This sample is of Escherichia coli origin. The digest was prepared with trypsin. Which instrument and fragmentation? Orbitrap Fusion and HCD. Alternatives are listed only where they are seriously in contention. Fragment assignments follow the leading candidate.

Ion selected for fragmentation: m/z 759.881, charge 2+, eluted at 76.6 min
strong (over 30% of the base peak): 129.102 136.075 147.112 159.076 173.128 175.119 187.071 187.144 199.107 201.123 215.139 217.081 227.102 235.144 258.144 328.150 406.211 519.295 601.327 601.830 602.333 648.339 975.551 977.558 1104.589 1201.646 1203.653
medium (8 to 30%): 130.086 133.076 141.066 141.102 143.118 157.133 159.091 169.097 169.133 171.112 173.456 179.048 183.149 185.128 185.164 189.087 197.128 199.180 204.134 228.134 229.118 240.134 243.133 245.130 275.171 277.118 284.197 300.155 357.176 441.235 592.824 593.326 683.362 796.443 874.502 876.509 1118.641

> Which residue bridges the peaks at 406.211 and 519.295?
Subtraction gives 113.084, which matches the residue mass of leucine or isoleucine (L/I) (113.084).

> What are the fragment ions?
y1-H2O+: 129.10
y1-NH3+: 130.09
y1+: 147.11
a2+: 159.08
b2+: 187.07
y2-NH3+: 258.14
y2+: 275.17
internal PET: 328.15
y3+: 406.21
internal PETL: 441.24
y4+: 519.30
y10++: 601.33
y10++ 13C: 601.83
y10++ 13C2: 602.33
y5+: 648.34
internal PETLLE: 683.36
y7+: 874.50
y8+: 975.55
y9+: 1104.59
y10+: 1201.65

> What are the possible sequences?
{"GEMPETLLEIMQK": "confident"}

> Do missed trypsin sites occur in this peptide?
No missed sites.

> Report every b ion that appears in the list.
b2.

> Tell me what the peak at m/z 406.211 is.
m/z 406.211 is labelled y3+, which refers to the last 3 residues (MQK), charge 1+.